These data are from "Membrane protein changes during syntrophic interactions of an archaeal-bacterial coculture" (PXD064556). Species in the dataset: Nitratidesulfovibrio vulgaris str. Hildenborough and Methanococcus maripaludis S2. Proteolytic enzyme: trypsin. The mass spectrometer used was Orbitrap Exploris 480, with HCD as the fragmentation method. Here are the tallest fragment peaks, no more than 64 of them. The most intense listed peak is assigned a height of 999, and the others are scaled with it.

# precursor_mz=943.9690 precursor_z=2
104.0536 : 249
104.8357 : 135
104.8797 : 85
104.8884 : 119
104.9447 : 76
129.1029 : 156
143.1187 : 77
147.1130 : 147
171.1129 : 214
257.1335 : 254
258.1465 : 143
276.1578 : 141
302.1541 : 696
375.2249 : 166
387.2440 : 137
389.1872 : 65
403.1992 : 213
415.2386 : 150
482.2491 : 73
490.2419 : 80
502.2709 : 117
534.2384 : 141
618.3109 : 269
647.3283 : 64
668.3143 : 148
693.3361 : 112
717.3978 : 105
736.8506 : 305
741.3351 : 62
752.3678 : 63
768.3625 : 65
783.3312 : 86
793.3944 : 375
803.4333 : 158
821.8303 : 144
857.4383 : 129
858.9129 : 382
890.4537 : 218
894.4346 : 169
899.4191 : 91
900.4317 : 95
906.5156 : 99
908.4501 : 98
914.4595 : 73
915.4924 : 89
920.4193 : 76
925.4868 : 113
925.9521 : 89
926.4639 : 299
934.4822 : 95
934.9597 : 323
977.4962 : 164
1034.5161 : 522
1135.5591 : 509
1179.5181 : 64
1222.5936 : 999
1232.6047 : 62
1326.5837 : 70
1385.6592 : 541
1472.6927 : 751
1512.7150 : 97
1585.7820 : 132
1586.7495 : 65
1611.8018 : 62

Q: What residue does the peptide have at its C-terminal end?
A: Lysine, i.e. K.

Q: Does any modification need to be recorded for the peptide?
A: No modification to report.

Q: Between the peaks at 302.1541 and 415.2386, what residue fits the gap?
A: The interval measures 113.0845 and matches leucine or isoleucine (L/I), residue mass 113.0841.

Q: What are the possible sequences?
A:
#1 VAMLSYSTGSSGKGADVEK | very high, 99%

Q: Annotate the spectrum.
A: 104.0536 is M immonium | 129.1029 is y1-H2O | 143.1187 is a2 | 147.1130 is y1 | 171.1129 is b2 | 258.1465 is y2-H2O | 276.1578 is y2 | 302.1541 is b3 | 375.2249 is y3 | 387.2440 is a4 | 415.2386 is b4 | 502.2709 is b5 | 618.3109 is y6 | 647.3283 is b6-H2O | 693.3361 is y14(2+) | 736.8506 is y15(2+) | 752.3678 is b7 | 793.3944 is y16(2+) | 803.4333 is y8 | 858.9129 is y17(2+) | 890.4537 is y9 | 894.4346 is y18(2+) | 934.9597 is parent-H2O(2+) | 977.4962 is y10 | 1034.5161 is y11 | 1135.5591 is y12 | 1222.5936 is y13 | 1385.6592 is y14 | 1472.6927 is y15 | 1512.7150 is b16 | 1585.7820 is y16

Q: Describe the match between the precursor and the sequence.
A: The calculated value is m/z 943.9618, and the resulting error is +7.6 ppm.

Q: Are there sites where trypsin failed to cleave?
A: 1 missed, following K13.

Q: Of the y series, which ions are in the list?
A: y1, y2, y3, y6, y8, y9, y10, y11, y12, y13, y14, y15, y16, y17 and y18.